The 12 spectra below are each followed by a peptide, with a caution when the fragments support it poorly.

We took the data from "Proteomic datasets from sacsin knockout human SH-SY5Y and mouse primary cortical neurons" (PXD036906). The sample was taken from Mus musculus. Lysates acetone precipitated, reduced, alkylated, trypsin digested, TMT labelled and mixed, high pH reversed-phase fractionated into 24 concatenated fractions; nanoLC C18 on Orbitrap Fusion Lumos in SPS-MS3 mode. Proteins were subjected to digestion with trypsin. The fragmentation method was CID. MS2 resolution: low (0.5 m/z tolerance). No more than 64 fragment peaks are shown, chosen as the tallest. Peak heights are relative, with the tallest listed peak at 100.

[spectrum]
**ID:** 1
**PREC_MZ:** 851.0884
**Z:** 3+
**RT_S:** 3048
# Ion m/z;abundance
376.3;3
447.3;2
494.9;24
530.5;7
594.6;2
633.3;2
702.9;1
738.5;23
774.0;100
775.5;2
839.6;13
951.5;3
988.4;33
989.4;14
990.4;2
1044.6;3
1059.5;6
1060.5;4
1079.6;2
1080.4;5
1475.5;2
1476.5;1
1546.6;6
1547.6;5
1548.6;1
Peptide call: no confident match

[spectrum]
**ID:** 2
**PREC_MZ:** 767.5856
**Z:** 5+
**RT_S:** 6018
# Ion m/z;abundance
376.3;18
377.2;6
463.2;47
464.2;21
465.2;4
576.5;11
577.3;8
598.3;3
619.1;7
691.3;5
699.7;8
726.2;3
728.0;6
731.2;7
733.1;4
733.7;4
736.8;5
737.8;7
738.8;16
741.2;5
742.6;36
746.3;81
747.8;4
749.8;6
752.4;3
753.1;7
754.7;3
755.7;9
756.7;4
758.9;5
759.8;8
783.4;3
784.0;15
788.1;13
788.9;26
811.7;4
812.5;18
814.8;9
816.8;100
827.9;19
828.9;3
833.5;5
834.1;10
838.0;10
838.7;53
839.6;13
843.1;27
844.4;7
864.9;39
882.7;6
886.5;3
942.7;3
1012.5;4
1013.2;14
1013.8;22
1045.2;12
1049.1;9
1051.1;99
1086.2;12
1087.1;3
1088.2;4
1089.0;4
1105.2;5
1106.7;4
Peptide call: unknown

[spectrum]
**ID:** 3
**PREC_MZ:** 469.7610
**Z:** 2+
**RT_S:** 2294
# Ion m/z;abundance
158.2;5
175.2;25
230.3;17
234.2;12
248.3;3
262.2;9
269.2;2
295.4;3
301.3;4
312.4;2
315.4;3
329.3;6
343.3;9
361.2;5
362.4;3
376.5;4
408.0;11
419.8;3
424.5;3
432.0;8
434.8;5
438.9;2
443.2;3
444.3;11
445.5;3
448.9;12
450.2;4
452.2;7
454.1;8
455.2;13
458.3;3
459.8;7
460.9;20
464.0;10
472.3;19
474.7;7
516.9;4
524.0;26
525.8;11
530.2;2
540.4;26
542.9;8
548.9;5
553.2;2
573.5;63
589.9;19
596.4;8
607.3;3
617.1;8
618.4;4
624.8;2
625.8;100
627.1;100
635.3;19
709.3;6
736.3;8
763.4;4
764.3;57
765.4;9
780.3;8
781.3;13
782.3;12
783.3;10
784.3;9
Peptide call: no reliable match

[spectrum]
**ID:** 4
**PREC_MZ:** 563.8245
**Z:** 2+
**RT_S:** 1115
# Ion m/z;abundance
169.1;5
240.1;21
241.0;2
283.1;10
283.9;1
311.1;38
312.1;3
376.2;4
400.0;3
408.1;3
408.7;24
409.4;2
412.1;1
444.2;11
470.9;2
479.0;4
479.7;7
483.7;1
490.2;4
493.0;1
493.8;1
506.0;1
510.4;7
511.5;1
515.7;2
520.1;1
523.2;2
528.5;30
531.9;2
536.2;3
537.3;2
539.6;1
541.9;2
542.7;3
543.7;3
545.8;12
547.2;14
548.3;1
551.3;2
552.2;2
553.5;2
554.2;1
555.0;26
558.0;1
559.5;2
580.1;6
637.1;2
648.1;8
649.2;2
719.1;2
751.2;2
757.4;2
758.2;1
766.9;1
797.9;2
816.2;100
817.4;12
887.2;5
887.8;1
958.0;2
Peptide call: no confident match

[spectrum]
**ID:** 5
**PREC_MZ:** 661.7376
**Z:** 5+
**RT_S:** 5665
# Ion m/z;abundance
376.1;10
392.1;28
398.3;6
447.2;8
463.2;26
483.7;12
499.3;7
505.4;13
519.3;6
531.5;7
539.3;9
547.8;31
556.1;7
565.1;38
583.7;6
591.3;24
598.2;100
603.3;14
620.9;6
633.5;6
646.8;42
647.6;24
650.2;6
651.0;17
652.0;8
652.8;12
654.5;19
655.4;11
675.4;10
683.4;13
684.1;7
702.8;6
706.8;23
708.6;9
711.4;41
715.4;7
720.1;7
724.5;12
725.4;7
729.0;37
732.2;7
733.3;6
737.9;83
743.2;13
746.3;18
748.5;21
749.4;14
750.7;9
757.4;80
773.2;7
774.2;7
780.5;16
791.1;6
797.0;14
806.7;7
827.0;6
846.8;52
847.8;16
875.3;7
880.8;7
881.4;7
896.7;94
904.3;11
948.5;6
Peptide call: no confident match

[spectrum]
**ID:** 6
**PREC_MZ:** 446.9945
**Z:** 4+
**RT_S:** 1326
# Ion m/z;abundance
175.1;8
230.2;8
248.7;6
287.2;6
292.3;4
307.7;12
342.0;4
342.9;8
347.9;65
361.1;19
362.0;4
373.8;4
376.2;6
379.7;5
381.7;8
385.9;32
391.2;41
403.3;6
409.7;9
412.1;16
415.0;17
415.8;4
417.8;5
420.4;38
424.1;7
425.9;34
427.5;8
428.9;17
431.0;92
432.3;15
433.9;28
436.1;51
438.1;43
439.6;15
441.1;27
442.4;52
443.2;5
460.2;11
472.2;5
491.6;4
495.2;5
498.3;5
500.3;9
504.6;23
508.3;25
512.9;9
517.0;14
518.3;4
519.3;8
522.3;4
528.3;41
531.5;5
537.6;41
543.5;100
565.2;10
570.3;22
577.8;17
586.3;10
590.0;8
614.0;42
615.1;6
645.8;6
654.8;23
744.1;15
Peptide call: [+229.1629]-GPGTSDRDRPGVSVR (confidence 98%)
Theoretical neutral mass: 1783.9492 Da | Mass error: -0.2 ppm | Bonds covered: 10 of 14 | Residues whose order the peaks leave open: P2-G3, T4-D6, R7-D8
Assigned peaks: y1 (175.1), b1 (287.2), y6^2+ (307.7), y9^3+ (347.9), y3 (361.1), y3 13C (362.0), y7^2+ (385.9), b9^3+ (391.2), b3 (441.1), y4 (460.2), b13^3+ (504.6), b8^2+ (508.3), y5 (517.0), b14^3+ (537.6), b9^2+ (586.3), b6 (744.1)

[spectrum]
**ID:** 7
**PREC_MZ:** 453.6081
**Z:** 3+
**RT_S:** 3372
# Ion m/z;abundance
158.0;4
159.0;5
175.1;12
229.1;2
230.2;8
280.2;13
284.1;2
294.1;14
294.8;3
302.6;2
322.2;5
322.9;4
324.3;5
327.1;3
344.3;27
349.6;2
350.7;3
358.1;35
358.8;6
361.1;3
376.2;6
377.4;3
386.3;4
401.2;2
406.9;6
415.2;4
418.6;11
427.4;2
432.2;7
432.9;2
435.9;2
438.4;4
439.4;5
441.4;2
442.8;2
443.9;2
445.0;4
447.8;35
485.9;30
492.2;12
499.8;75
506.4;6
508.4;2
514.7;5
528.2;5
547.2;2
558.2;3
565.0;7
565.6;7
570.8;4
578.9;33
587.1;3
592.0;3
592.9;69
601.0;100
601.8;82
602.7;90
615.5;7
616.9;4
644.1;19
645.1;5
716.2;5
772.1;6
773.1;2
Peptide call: no reliable match

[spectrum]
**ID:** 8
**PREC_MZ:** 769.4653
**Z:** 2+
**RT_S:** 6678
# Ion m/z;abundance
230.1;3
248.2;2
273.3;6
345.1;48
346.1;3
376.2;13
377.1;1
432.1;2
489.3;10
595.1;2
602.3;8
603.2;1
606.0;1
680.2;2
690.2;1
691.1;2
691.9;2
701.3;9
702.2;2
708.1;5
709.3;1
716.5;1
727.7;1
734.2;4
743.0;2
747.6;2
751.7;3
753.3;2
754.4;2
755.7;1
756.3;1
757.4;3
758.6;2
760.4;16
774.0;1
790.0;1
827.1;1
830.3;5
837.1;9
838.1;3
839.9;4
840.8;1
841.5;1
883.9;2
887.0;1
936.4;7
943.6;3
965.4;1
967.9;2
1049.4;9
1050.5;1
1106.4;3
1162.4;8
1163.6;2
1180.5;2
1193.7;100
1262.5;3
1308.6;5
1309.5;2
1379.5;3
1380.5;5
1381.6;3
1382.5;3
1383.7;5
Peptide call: [+229.1629]-DSEMK[+229.1629]LK[+229.1629] (confidence 35%)
Assigned peaks: b1 (345.1), y1 (376.2), y1 13C (377.1), b2 (432.1), y2 (489.3), precursor-H2O^2+ (760.4), b5 (1049.4), b5 13C (1050.5), b6 (1162.4), b6 13C (1163.6), y6 (1193.7)

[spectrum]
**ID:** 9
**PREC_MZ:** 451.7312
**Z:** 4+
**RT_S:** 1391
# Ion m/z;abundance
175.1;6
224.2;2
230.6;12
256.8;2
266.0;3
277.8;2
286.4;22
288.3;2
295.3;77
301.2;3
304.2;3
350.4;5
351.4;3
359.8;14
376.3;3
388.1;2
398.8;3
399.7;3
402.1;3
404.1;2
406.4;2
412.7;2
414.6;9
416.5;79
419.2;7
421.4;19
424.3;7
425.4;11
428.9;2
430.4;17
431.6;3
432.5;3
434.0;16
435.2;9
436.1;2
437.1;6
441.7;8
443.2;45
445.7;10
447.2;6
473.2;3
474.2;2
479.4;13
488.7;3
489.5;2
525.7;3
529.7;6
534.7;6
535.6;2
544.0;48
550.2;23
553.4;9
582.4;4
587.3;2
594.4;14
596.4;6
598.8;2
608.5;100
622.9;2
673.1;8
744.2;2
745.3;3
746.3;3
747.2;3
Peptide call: [+229.1629]-ALEREEEEERER (confidence 98%)
Theoretical neutral mass: 1802.8962 Da | Mass error: -0.3 ppm | Bonds covered: 10 of 11 | Residues whose order the peaks leave open: L2-E3
Assigned peaks: y1 (175.1), y3^2+ (230.6), y4^2+ (295.3), b1 (301.2), y2 (304.2), y5^2+ (359.8), y9^3+ (421.4), y6^2+ (424.3), y3-NH3 (443.2), b6^2+ (479.4), y7^2+ (488.7), b7^2+ (544.0), y8^2+ (553.4), b8^2+ (608.5), b9^2+ (673.1)

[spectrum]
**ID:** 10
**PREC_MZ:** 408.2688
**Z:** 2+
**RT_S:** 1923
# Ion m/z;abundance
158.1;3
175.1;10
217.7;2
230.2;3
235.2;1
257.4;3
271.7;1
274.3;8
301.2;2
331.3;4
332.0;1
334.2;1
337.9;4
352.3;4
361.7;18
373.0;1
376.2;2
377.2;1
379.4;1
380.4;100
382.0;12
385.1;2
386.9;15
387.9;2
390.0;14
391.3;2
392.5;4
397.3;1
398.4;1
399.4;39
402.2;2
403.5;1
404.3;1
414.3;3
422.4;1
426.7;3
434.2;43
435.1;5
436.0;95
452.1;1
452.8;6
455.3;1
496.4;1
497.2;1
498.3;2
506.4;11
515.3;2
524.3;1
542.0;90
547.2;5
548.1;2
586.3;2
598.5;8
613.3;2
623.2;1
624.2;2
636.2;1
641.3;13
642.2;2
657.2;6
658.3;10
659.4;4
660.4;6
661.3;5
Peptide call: unknown

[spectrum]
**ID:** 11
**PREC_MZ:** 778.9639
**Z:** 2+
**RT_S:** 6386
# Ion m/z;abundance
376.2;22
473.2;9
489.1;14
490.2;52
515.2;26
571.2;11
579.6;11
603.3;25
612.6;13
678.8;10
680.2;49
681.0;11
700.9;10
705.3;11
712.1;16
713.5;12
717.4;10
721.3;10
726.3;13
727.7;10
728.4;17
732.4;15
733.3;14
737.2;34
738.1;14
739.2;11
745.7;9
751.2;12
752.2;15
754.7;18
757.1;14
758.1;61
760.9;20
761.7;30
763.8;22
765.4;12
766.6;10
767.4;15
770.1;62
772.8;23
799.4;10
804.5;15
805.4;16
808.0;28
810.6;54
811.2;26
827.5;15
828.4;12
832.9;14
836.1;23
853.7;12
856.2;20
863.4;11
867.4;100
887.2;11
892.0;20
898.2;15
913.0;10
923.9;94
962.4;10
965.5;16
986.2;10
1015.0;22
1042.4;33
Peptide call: unassigned

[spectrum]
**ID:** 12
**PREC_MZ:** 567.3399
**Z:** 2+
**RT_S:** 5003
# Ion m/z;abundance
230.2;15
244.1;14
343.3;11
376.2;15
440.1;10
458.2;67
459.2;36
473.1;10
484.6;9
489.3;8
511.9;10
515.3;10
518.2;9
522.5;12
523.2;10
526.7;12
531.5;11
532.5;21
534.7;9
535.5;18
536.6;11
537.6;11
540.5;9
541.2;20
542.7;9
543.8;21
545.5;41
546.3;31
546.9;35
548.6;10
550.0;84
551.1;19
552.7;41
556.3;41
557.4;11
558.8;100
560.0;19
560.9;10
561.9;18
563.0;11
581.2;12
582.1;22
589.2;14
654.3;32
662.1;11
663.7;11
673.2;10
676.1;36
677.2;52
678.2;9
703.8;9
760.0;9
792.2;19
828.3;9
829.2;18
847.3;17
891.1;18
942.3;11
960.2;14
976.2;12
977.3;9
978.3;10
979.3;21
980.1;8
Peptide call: not identified